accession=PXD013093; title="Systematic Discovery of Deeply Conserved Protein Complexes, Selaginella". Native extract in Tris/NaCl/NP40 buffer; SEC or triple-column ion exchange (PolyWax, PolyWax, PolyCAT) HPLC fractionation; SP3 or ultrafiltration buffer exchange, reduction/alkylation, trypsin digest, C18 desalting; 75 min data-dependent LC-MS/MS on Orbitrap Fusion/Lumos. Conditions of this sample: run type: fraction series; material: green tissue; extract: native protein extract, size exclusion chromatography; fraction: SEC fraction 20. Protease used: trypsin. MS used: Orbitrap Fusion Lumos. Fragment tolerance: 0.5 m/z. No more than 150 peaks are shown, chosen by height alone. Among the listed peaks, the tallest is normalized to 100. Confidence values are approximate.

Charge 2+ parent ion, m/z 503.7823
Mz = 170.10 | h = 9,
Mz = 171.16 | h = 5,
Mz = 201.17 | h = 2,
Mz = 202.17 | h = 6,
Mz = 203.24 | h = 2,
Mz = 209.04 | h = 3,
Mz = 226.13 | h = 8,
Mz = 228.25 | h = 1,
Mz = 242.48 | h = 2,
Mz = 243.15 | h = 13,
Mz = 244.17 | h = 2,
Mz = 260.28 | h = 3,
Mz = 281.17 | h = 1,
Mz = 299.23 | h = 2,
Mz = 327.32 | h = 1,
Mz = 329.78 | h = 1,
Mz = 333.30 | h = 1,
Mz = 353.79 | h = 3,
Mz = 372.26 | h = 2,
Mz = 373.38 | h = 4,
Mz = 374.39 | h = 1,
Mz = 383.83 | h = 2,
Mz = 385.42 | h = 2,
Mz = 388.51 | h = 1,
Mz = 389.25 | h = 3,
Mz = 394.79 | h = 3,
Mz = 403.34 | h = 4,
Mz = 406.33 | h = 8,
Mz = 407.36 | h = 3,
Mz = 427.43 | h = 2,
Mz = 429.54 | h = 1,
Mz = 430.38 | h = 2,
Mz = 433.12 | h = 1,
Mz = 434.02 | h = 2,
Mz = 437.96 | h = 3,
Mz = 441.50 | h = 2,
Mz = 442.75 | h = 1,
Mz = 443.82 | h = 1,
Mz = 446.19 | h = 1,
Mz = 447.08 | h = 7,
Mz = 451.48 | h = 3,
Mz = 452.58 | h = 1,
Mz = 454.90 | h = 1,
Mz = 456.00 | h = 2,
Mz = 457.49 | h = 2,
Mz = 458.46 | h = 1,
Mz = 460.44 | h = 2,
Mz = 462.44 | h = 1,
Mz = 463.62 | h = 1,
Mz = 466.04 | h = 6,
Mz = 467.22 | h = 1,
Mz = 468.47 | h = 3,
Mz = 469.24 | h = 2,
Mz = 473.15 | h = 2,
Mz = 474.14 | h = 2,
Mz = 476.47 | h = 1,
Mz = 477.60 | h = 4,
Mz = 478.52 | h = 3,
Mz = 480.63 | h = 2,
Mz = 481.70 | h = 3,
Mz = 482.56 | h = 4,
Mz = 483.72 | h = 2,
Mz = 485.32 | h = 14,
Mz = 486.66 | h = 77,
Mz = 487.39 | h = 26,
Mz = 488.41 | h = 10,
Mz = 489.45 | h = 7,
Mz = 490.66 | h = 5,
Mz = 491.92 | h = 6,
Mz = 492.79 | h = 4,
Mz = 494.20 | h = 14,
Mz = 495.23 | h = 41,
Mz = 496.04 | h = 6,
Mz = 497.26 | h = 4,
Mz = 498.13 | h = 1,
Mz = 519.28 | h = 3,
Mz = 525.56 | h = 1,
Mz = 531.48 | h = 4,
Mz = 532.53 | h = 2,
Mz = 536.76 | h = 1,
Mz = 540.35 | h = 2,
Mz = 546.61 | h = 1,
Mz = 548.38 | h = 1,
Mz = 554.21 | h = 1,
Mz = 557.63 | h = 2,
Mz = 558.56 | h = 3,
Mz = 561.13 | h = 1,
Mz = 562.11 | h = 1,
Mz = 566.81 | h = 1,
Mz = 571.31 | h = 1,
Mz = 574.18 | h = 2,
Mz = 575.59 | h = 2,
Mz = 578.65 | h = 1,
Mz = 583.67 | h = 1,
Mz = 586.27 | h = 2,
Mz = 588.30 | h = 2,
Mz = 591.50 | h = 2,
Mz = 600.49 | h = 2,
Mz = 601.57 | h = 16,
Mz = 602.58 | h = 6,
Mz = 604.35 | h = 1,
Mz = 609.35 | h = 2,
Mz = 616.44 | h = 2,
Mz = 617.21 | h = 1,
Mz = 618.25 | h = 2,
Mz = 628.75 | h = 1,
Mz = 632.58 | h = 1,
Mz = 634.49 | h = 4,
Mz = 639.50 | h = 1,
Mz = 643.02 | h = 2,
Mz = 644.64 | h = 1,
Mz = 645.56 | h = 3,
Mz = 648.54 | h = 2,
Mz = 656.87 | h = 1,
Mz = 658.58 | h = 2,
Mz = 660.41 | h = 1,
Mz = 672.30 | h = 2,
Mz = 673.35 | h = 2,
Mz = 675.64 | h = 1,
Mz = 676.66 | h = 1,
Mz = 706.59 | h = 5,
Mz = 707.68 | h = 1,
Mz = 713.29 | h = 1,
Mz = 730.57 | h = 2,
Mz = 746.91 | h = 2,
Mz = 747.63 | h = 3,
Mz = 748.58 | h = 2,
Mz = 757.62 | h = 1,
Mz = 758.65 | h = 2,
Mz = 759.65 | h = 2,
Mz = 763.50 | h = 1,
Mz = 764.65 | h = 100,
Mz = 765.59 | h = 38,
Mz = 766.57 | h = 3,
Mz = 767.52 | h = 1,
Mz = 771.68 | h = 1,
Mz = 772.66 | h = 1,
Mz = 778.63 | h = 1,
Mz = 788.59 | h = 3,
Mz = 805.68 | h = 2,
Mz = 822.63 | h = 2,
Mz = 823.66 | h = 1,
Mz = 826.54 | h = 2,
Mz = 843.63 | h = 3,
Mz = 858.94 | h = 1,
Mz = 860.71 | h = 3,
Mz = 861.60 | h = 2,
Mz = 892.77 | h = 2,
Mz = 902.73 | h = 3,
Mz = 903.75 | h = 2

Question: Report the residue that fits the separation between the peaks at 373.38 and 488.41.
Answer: Delta = 115.03; match: aspartate (D) (residue mass 115.03).

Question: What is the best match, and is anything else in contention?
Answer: NQYLDILK
Probability correct: 99%
Other possibilities: none

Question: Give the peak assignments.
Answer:
b2-NH3 226.13
b2 243.15
y2 260.28
y3 373.38
y3 isotope 374.39
b3-NH3 389.25
b3 406.33
b3 isotope 407.36
y4 488.41
precursor-H2O^2+ 495.23
y5 601.57
y5 isotope 602.58
b5 634.49
y6 764.65
y6 isotope 765.59
b7-NH3 843.63
b7 860.71
b7 isotope 861.60

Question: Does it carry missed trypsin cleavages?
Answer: Zero.

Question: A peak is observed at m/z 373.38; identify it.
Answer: m/z 373.38 corresponds to y3, i.e. the last 3 residues (ILK), charge 1+.

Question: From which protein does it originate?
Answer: Thioredoxin domain-containing protein (SELMODRAFT_232026, D8RQI9), residues 315 to 322 (other genes whose proteins hold it: 1).